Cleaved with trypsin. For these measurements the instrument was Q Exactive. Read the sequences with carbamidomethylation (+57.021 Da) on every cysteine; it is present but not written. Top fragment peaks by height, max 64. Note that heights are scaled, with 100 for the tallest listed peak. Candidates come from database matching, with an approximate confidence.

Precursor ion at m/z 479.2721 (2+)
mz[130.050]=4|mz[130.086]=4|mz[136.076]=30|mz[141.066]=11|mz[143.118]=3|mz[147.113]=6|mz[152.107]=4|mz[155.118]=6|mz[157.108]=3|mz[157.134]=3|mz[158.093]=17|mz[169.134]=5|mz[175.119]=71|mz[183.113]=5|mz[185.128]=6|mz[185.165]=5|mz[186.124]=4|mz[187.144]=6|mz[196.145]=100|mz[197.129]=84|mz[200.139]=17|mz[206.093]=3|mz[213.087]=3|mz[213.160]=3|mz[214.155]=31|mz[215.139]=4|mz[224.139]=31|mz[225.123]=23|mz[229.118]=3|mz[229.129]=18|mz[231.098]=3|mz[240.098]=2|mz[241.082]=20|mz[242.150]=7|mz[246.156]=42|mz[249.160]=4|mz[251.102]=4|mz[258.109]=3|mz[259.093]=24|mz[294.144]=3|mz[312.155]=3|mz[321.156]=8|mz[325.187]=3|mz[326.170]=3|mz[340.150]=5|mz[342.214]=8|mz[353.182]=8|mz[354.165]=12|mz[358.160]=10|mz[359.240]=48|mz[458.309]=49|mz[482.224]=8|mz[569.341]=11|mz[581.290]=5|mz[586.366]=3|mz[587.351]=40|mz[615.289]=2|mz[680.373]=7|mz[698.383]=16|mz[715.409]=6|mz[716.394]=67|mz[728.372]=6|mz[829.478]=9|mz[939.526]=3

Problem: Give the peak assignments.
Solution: 175.119 = y1, 246.156 = y2, 359.240 = y3, 458.309 = y4, 587.351 = y5, 716.394 = y6, 829.478 = y7, 242.150 = b2, 157.108 = y1-H2O, 158.093 = y1-NH3, 229.129 = y2-NH3, 342.214 = y3-NH3, 698.383 = y6-H2O, 224.139 = b2-H2O, 225.123 = b2-NH3, 353.182 = b3-H2O, 354.165 = b3-NH3, 482.224 = b4-H2O, 581.290 = b5-H2O, 214.155 = a2, 157.134 = IA-CO internal, 185.128 = IA internal, 185.165 = VI-CO internal, 213.160 = VI internal, 229.118 = Q[+0.9840]V internal, 231.098 = EQ[+0.9840]-CO internal, 241.082 = EQ[+0.9840]-H2O internal, 259.093 = EQ[+0.9840] internal, 340.150 = EQ[+0.9840]V-H2O internal, 358.160 = EQ[+0.9840]V internal

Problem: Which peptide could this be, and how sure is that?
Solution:
1. QLEQ[+0.9840]VIAR [0.99]

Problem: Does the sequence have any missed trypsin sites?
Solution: None were missed.